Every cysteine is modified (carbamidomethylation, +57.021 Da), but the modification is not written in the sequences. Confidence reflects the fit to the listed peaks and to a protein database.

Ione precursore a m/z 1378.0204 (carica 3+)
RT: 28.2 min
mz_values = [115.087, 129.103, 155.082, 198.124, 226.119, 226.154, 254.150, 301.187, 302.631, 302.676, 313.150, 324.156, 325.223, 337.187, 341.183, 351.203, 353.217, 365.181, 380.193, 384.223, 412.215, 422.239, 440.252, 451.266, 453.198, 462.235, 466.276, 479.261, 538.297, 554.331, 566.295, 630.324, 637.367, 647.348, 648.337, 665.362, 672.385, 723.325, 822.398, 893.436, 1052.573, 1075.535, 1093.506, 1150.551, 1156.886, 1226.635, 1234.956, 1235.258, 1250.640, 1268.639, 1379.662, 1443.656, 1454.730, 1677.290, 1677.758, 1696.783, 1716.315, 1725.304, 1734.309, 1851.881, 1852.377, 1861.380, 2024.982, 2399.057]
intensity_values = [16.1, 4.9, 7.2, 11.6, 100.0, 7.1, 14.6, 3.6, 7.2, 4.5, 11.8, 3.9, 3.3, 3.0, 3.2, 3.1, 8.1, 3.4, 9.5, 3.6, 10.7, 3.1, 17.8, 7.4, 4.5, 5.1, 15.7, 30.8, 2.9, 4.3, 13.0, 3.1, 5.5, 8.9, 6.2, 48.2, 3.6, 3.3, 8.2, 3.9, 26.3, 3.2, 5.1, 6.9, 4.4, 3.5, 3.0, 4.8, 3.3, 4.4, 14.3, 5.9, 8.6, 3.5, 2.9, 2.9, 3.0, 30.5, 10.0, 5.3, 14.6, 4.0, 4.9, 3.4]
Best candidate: VSPQPGVPPEEAGAAVAAESSTGTWTTVWTDGLTSLDRYK
Certainty: weak, 60%
Neutral mass: 4131.039 Da
Peak labels: 665.362 (b7), 479.261 (int PQPGV), 1725.304 (y33-H2O++), 1052.573 (y9), 466.276 (y3), 254.150 (int PGV), 1852.377 (y36-NH3++), 566.295 (b6), 313.150 (int SPQ), 412.215 (b4), 1734.309 (y33++), 380.193 (int PQPG), 647.348 (b7-H2O), 1454.730 (y12), 648.337 (b7-NH3), 637.367 (a7), 1851.881 (y36-H2O++), 129.103 (y1-H2O), 2024.982 (y17-H2O), 453.198 (int PPEE), 1268.639 (y11), 324.156 (int PPE), 384.223 (a4), 1677.290 (y32-NH3++), 1250.640 (y11-H2O), 351.203 (int PGVP), 538.297 (a6)

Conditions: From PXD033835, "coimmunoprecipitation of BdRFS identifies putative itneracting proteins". The origin of the sample is Brachypodium distachyon. Sample details: material: leaf; health: healthy; extract: co-immunoprecipitation eluate, in-gel trypsin digest. Digested with trypsin. The measurements used Q Exactive HF as the mass spectrometer and HCD for fragmentation.